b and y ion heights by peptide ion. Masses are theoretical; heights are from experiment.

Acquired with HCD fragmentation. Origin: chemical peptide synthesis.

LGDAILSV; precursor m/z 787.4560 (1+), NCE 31
	171.1128 : 2 "b2"
	205.1183 : 6 "y2"
	286.1397 : 34 "b3"
	318.2024 : 3 "y3"
	357.1768 : 100 "b4"
	470.2609 : 49 "b5"
	583.3450 : 6 "b6"
	670.3770 : 2 "b7"

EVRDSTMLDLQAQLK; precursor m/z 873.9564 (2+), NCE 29
	147.1128 : 19 "y1"
	260.1969 : 38 "y2"
	388.2554 : 17 "y3"
	459.2926 : 41 "y4"
	524.2424 : 18 "b9²⁺"
	580.7844 : 8 "b10²⁺"
	644.8137 : 9 "b11²⁺"
	680.3323 : 24 "b12²⁺"
	688.3260 : 7 "b6"
	700.4352 : 49 "y6"
	800.9036 : 8 "b14²⁺"
	809.4351 : 68 "y14²⁺"
	815.4622 : 5 "y7"
	819.3665 : 16 "b7"
	928.5462 : 6 "y8"
	932.4506 : 27 "b8"
	1047.4775 : 100 "b9"
	1160.5616 : 28 "b10"
	1288.6201 : 34 "b11"
	1359.6573 : 36 "b12"
	1487.7158 : 30 "b13"
	1600.7999 : 22 "b14"

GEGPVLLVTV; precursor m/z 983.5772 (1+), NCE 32
	187.0713 : 6 "b2"
	219.1339 : 17 "y2"
	244.0928 : 17 "b3"
	318.2024 : 7 "y3"
	341.1456 : 10 "b4"
	431.2864 : 2 "y4"
	440.2140 : 48 "b5"
	544.3705 : 5 "y5"
	553.2980 : 100 "b6"
	666.3821 : 93 "b7"
	740.4916 : 3 "y7"
	765.4505 : 50 "b8"
	797.5131 : 1 "y8"
	866.4982 : 12 "b9"

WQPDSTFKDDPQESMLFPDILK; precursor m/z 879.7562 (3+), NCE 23
	315.1452 : 32 "b2"
	373.2809 : 1 "y3"
	585.3607 : 6 "y5"
	709.3734 : 5 "y12²⁺"
	732.4291 : 5 "y6"
	766.8869 : 3 "y13²⁺"
	845.5131 : 5 "y7"
	953.4198 : 1 "b16²⁺"
	961.9821 : 1 "y16²⁺"
	976.5536 : 2 "y8"
	1012.5059 : 1 "y17²⁺"
	1056.0219 : 4 "y18²⁺"
	1063.5856 : 3 "y9"
	1162.0618 : 100 "y20²⁺"
	1192.6282 : 2 "y10"
	1220.5219 : 2 "b10"
	1417.7396 : 3 "y12"

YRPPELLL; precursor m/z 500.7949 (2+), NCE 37
	132.1019 : 18 "y1"
	245.1860 : 10 "y2"
	320.1717 : 18 "b2"
	322.1635 : 3 "b5²⁺"
	378.7056 : 2 "b6²⁺"
	417.2245 : 2 "b3"
	435.2476 : 1 "b7²⁺"
	643.3198 : 100 "b5"
	681.4182 : 3 "y6"
	756.4039 : 70 "b6"
	869.4880 : 11 "b7"

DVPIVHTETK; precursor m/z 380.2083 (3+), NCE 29
	147.1128 : 40 "y1"
	215.1026 : 33 "b2"
	248.1605 : 47 "y2"
	308.1585 : 17 "y5²⁺"
	357.6927 : 13 "y6²⁺"
	377.2031 : 10 "y3"
	414.2347 : 7 "y7²⁺"
	462.7611 : 63 "y8²⁺"
	478.2508 : 50 "y4"
	615.3097 : 53 "y5"
	714.3781 : 100 "y6"
	827.4622 : 33 "y7"

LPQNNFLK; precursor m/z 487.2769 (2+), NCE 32
	147.1128 : 12 "y1"
	211.1441 : 3 "b2"
	260.1969 : 4 "y2"
	407.2653 : 2 "y3"
	430.7349 : 100 "y7²⁺"
	521.3082 : 2 "y4"
	635.3511 : 13 "y5"
	714.3569 : 4 "b6"
	763.4097 : 18 "y6"
	860.4625 : 17 "y7"

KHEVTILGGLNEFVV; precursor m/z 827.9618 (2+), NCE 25
	217.1547 : 7 "y2"
	266.1612 : 2 "b2"
	364.2231 : 1 "y3"
	494.2722 : 4 "b4"
	581.8326 : 4 "b11²⁺"
	595.3198 : 2 "b5"
	646.3539 : 34 "b12²⁺"
	708.4039 : 8 "b6"
	719.8881 : 71 "b13²⁺"
	720.3926 : 34 "y6"
	769.4223 : 100 "b14²⁺"
	821.4880 : 12 "b7"
	834.4356 : 4 "y8"
	878.5094 : 2 "b8"
	935.5309 : 1 "b9"
	947.5197 : 4 "y9"
	1048.6150 : 4 "b10"
	1162.6578 : 2 "b11"
	1291.7004 : 3 "b12"
	1438.7689 : 1 "b13"

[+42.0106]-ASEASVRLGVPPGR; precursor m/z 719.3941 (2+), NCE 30
	175.1190 : 37 "y1"
	201.0870 : 6 "b2"
	232.1404 : 2 "y2"
	329.1932 : 11 "y3"
	330.1296 : 20 "b3"
	401.1667 : 22 "b4"
	426.2459 : 100 "y4"
	475.7983 : 5 "y9²⁺"
	488.1987 : 5 "b5"
	519.3143 : 5 "y10²⁺"
	525.3143 : 8 "y5"
	554.8329 : 84 "y11²⁺"
	582.3358 : 28 "y6"
	587.2672 : 6 "b6"
	619.3542 : 4 "y12²⁺"
	662.8702 : 5 "y13²⁺"
	695.4199 : 32 "y7"
	743.3682 : 14 "b7"
	856.4523 : 6 "b8"
	913.4738 : 9 "b9"
	1012.5422 : 89 "b10"
	1109.5950 : 3 "b11"
	1263.6692 : 22 "b13"

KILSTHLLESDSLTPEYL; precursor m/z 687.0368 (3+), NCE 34
	132.1019 : 38 "y1"
	242.1863 : 7 "b2"
	295.1652 : 100 "y2"
	340.7081 : 6 "b6²⁺"
	355.2704 : 7 "b3"
	397.2502 : 9 "b7²⁺"
	424.2078 : 2 "y3"
	442.3024 : 2 "b4"
	453.7922 : 5 "b8²⁺"
	518.3135 : 12 "b9²⁺"
	521.2606 : 54 "y4"
	543.3501 : 3 "b5"
	561.8295 : 6 "b10²⁺"
	619.3430 : 29 "b11²⁺"
	622.3083 : 4 "y5"
	662.8590 : 57 "b12²⁺"
	680.4090 : 10 "b6"
	719.4010 : 23 "b13²⁺"
	769.9249 : 32 "b14²⁺"
	793.4930 : 14 "b7"
	818.4512 : 5 "b15²⁺"
	882.9725 : 5 "b16²⁺"
	906.5771 : 11 "b8"
	1035.6198 : 7 "b9"
	1122.6517 : 2 "b10"
	1237.6787 : 6 "b11"
	1324.7107 : 6 "b12"
	1437.7948 : 1 "b13"

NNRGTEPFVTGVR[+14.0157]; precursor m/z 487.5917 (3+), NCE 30
	189.1346 : 13 "y1"
	223.6397 : 2 "y4²⁺"
	288.2030 : 2 "y2"
	336.6566 : 2 "b6²⁺"
	345.2245 : 34 "y3"
	385.1830 : 25 "b7²⁺"
	395.2345 : 23 "y7²⁺"
	446.2722 : 100 "y4"
	458.7172 : 5 "b8²⁺"
	508.2514 : 1 "b9²⁺"
	543.2634 : 13 "b5"
	545.3406 : 78 "y5"
	558.7753 : 2 "b10²⁺"
	672.3060 : 73 "b6"
	692.4090 : 33 "y6"
	789.4617 : 24 "y7"
	916.4272 : 40 "b8"